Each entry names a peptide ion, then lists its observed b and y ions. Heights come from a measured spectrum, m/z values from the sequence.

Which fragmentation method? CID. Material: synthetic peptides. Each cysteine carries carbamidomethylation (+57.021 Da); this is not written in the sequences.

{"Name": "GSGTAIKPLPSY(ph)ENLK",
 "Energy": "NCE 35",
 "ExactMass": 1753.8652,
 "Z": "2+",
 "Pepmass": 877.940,
 "ions": [[260.197,0.01,"y(2)"],[374.167,0.06,"b(5)"],[487.251,0.11,"b(6)"],[503.282,0.02,"y(4)"],[505.287,0.01,"b(11)²⁺"],[570.770,0.02,"y(9)²⁺"],[615.346,0.04,"b(7)"],[626.802,0.03,"b(12)²⁺"],[634.818,0.23,"y(10)²⁺"],[691.360,0.08,"y(11)²⁺"],[712.399,0.03,"b(8)"],[726.879,0.08,"y(12)²⁺"],[746.312,0.04,"y(5)"],[748.345,0.07,"b(14)²⁺"],[777.402,0.02,"y(13)²⁺"],[804.887,0.10,"b(15)²⁺"],[805.913,0.19,"y(14)²⁺"],[825.483,0.21,"b(9)"],[833.344,0.17,"y(6)"],[849.429,0.04,"y(15)²⁺"],[922.536,0.01,"b(10)"],[930.397,0.29,"y(7)"],[1009.568,0.03,"b(11)"],[1043.481,0.08,"y(8)"],[1140.534,1.00,"y(9)"],[1252.597,0.04,"b(12)"],[1268.629,0.22,"y(10)"],[1381.640,0.08,"b(13)"],[1495.683,0.05,"b(14)"],[1608.767,0.05,"b(15)"],[1610.819,0.01,"y(14)"]]}

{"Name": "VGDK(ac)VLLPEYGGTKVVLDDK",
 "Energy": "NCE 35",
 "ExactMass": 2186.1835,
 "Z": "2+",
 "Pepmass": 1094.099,
 "ions": [[442.230,0.02,"b(4)"],[490.251,0.02,"y(4)"],[541.298,0.04,"b(5)"],[589.319,0.03,"y(5)"],[654.382,0.08,"b(6)"],[688.388,0.02,"y(6)"],[710.870,0.01,"y(13)²⁺"],[750.409,0.02,"b(14)²⁺"],[767.466,0.14,"b(7)"],[816.483,0.01,"y(7)"],[823.954,0.01,"y(15)²⁺"],[873.488,0.01,"y(16)²⁺"],[906.019,0.01,"b(17)²⁺"],[958.541,0.08,"y(17)²⁺"],[963.533,0.01,"b(18)²⁺"],[974.552,0.02,"y(9)"],[993.562,0.01,"b(9)"],[1016.054,0.02,"y(18)²⁺"],[1021.046,0.03,"b(19)²⁺"],[1031.573,0.06,"y(10)"],[1044.565,0.03,"y(19)²⁺"],[1156.625,0.02,"b(10)"],[1194.636,0.06,"y(11)"],[1323.679,0.02,"y(12)"],[1420.732,1.00,"y(13)"],[1499.810,0.01,"b(14)"],[1533.816,0.18,"y(14)"],[1598.879,0.04,"b(15)"],[1646.900,0.12,"y(15)"],[1697.947,0.04,"b(16)"],[1745.968,0.02,"y(16)"],[1811.031,0.02,"b(17)"],[1926.058,0.05,"b(18)"]]}

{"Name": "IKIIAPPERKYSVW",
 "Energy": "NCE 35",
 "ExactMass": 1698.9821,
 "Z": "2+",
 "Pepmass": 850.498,
 "ions": [[355.270,0.07,"b(3)"],[468.354,0.05,"b(4)"],[539.392,0.19,"b(5)"],[573.872,0.01,"b(10)²⁺"],[581.306,0.08,"y(9)²⁺"],[616.825,0.04,"y(10)²⁺"],[636.444,0.03,"b(6)"],[655.403,0.05,"b(11)²⁺"],[673.367,0.06,"y(11)²⁺"],[682.356,0.02,"y(5)"],[698.919,0.03,"b(12)²⁺"],[729.909,0.27,"y(12)²⁺"],[733.497,0.03,"b(7)"],[748.453,0.45,"b(13)²⁺"],[793.956,0.12,"y(13)²⁺"],[838.457,0.07,"y(6)"],[862.540,0.03,"b(8)"],[967.500,0.01,"y(7)"],[1018.641,0.02,"b(9)"],[1064.552,0.06,"y(8)"],[1146.736,0.05,"b(10)"],[1161.605,1.00,"y(9)"],[1232.642,0.28,"y(10)"],[1309.799,0.01,"b(11)"],[1345.726,0.14,"y(11)"],[1458.810,0.05,"y(12)"]]}

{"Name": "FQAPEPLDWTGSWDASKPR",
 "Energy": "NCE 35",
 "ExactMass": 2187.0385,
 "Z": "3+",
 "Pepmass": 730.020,
 "ions": [[808.397,0.15,"y(14)²⁺"],[872.918,0.03,"y(15)²⁺"],[921.444,1.00,"y(16)²⁺"],[956.963,0.60,"y(17)²⁺"],[1020.992,0.02,"y(18)²⁺"]]}

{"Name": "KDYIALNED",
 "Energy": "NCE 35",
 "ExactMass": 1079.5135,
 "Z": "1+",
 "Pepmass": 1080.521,
 "ions": [[377.130,0.04,"y(3)"],[407.193,0.02,"b(3)"],[490.214,0.03,"y(4)"],[520.277,0.17,"b(4)"],[561.251,0.09,"y(5)"],[591.314,0.42,"b(5)"],[674.336,0.06,"y(6)"],[704.398,0.97,"b(6)"],[818.441,0.22,"b(7)"],[837.399,0.14,"y(7)"],[947.483,1.00,"b(8)"],[952.426,0.05,"y(8)"]]}

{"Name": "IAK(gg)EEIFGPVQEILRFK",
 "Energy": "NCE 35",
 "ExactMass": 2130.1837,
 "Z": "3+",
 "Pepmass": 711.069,
 "ions": [[294.181,0.04,"y(2)"],[427.266,0.30,"b(3)"],[450.282,0.05,"y(3)"],[467.279,0.04,"y(7)²⁺"],[501.766,0.04,"b(8)²⁺"],[516.814,0.02,"y(8)²⁺"],[556.309,0.09,"b(4)"],[563.366,0.09,"y(4)"],[565.340,0.16,"y(9)²⁺"],[593.851,0.37,"y(10)²⁺"],[663.856,0.05,"b(11)²⁺"],[667.385,0.39,"y(11)²⁺"],[676.450,0.11,"y(5)"],[685.352,0.09,"b(5)"],[723.927,0.27,"y(12)²⁺"],[728.378,0.02,"b(12)²⁺"],[784.920,0.05,"b(13)²⁺"],[788.448,0.82,"y(13)²⁺"],[798.436,0.11,"b(6)"],[805.493,0.11,"y(6)"],[852.970,0.79,"y(14)²⁺"],[919.512,0.04,"b(15)²⁺"],[933.552,0.09,"y(7)"],[945.504,0.16,"b(7)"],[974.039,1.00,"y(15)²⁺"],[993.046,0.02,"b(16)²⁺"],[1002.525,0.07,"b(8)"],[1009.557,0.46,"y(16)²⁺"],[1129.673,0.04,"y(9)"],[1186.694,0.04,"y(10)"]]}